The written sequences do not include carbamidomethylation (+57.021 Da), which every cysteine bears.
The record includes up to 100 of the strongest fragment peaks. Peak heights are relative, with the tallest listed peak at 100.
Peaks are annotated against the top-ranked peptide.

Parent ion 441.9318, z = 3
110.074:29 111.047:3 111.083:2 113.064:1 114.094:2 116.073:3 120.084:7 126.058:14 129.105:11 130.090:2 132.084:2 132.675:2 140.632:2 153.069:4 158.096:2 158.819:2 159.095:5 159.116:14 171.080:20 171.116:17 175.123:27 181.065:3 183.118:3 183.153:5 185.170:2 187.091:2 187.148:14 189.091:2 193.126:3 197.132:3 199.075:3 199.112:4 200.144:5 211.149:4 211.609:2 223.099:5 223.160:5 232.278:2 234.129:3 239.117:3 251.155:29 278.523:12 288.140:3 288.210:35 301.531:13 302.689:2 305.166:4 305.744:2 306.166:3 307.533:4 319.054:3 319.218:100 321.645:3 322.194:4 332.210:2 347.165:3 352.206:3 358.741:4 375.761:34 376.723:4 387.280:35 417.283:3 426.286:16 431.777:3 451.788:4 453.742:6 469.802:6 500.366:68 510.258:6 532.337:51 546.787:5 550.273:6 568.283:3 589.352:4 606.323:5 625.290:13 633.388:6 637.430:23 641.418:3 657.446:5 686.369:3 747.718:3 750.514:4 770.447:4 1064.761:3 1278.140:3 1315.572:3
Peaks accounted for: 110.074 [Imm-H] | 589.352 [y10-18^2]
Ranked matches:
* QKESTLHLVLR (60%)
Measured neutral mass: 1322.774 Da

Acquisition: The sample was prepared from Homo sapiens. MS2 fragmentation method: HCD.